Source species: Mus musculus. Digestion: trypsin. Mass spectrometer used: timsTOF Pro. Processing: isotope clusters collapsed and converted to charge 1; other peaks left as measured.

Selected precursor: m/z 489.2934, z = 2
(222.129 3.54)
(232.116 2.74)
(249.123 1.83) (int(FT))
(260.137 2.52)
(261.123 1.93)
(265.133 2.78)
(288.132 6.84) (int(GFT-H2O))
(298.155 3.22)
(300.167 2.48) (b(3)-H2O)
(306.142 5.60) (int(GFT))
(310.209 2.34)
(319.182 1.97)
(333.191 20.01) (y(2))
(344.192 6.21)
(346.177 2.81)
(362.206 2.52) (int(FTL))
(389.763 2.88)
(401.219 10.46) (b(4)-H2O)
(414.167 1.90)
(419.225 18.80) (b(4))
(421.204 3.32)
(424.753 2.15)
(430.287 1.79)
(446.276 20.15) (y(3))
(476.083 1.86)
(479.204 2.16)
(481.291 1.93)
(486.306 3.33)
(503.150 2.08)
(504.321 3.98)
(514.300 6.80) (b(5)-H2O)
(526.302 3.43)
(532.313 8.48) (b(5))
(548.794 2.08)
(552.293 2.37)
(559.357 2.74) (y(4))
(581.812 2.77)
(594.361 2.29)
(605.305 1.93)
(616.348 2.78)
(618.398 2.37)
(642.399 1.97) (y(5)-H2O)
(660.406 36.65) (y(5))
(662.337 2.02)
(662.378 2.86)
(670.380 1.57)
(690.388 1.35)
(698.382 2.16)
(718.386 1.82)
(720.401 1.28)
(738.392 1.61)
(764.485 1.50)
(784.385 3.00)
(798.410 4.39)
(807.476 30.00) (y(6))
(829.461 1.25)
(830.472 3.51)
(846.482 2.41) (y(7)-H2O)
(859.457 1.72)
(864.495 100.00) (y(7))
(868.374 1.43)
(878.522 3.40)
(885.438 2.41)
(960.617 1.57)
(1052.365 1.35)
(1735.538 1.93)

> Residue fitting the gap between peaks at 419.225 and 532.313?
The peaks are 113.088 apart, matching leucine or isoleucine (L/I) with residue mass 113.084.

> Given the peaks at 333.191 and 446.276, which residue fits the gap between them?
It works out to 113.085, which fits leucine or isoleucine (L/I) (residue mass 113.084).

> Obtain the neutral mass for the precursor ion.
The expression (m/z − 1.00728) × 2 evaluates to 976.572 Da.

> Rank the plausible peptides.
LGFTLIWK - 0.99

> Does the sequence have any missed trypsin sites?
Missed sites: 0.